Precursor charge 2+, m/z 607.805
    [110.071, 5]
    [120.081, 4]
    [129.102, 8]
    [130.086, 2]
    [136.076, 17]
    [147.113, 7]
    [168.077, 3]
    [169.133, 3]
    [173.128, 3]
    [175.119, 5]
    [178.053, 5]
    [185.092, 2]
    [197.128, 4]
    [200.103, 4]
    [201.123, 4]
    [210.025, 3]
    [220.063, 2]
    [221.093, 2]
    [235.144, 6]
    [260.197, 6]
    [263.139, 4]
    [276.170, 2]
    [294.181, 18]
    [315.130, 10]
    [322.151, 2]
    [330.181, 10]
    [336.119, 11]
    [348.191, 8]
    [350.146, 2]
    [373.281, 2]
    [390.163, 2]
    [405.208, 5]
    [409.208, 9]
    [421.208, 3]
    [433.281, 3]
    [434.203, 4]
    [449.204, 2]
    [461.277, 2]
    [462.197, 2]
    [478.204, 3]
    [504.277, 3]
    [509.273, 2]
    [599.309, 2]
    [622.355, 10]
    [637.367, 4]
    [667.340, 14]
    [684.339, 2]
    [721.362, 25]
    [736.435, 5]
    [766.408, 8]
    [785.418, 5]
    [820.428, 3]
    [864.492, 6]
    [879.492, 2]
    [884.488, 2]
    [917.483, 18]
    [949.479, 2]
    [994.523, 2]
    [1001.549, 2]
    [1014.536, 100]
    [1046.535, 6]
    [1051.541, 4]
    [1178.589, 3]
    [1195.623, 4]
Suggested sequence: YGDLVYVGNSK
Confidence: high
Runners-up: none in contention
Calculated mass: 1213.5979 Da
Explained intensity: 26%
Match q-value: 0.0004
Precursor neutral mass: 1213.595 Da
Order not fixed by the main ion series: N9-S10
Ion assignments:
129.102 → y_1-H2O
130.086 → y_1-NH3
136.076 → imm. Y
147.113 → y_1
221.093 → b_2
330.181 → y_3-H2O
336.119 → b_3
348.191 → y_3
405.208 → y_4
421.208 → a_4
434.203 → int(YVGN)
449.204 → b_4
504.277 → y_5
667.340 → y_6
766.408 → y_7
879.492 → y_8
994.523 → y_9
1051.541 → y_10

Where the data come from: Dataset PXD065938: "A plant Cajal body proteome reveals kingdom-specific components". The sample was sourced from Nicotiana benthamiana. Sample details: material: leaf nuclear fractions and isolated Cajal bodies; extract: fluorescence-activated sorted nuclei and particles, crosslink reversed; method: label-free, Orbitrap Exploris 480, top20 HCD; pooled peak list. Digestion protease: trypsin. Fragment peaks have been charge-reduced to 1+ wherever their charge could be determined.